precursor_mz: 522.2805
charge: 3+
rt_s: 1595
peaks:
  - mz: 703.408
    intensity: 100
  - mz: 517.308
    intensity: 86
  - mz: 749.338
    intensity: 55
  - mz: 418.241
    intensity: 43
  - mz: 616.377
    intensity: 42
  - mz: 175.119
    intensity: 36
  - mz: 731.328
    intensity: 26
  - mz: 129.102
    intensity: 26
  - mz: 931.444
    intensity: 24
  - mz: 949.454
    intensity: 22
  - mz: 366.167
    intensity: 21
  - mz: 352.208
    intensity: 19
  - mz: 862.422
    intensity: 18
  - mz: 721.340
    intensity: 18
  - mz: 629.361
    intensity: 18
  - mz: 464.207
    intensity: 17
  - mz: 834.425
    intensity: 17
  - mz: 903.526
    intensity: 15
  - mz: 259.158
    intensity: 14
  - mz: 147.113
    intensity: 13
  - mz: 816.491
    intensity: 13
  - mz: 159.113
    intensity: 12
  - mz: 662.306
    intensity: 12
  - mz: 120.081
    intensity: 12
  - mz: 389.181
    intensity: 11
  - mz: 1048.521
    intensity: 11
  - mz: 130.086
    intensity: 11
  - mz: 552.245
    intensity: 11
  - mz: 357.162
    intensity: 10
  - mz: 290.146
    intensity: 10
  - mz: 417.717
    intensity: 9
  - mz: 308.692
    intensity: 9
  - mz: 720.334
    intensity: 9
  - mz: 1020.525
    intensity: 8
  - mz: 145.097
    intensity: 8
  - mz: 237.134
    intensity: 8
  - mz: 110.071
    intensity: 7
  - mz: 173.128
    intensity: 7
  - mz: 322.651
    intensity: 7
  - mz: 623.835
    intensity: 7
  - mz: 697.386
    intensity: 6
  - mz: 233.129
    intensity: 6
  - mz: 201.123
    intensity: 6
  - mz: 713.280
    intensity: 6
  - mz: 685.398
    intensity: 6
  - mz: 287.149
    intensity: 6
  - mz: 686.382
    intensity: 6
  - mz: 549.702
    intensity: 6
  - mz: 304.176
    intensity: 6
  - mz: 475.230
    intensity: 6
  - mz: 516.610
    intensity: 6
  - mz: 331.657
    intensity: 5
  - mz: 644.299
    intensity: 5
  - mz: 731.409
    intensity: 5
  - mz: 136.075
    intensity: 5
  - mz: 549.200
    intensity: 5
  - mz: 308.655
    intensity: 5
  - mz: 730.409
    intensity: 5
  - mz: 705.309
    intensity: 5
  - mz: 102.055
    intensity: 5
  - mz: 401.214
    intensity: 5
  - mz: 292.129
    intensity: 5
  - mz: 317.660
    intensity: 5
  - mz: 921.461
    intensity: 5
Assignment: FRC(+57.02)PTSLSVVKDR
Est. probability: 99%
Next best: -
Modifications: carbamidomethylation on C3
Calculated mass: 1563.8191 Da
Mass error: +0.3 ppm
Share of listed intensity explained: 75%
From protein: Caveolae-associated protein 4 (CAVIN4, Q5BKX8)
Protein positions: 139-151
Organism: Homo sapiens
Neutral mass: 1563.820 Da
Residues the ladder does not order: F1-R2, P4-T5
Peak identities:
mz,ion
703.408,y6
517.308,y4
749.338,b6
418.241,y3
616.377,y5
175.119,y1
731.328,b6-18
931.444,b8-18
949.454,b8
366.167,b6-18^2+
352.208,y6^2+
862.422,b7
721.340,a6
464.207,b3
834.425,a7
903.526,y8
259.158,y4^2+
816.491,y7
662.306,b5
120.081,immonium F
1048.521,b9
290.146,y2
308.692,y5^2+
1020.525,a9
173.128,int. SL-28
322.651,b5-18^2+
201.123,int. SL
685.398,y6-18
287.149,b2-17
686.382,y6-17
304.176,b2
475.230,b8^2+
331.657,b5^2+
644.299,b5-18
401.214,y3-17
921.461,a8
Apparently also in the isolation window: PYQYPALTPEQKK, 3+, precursor 521.61. Ions: y1 147.113, b3 389.181, b4 552.245, y5 629.361, b6 720.334, y6 730.409

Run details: Origin (species): Homo sapiens. The sample: material: right atrium biopsy; clinical group: mitral valve regurgitation; fraction: 2. The digest was prepared with trypsin. Spectra were acquired by HCD fragmentation; the instrument was Q Exactive.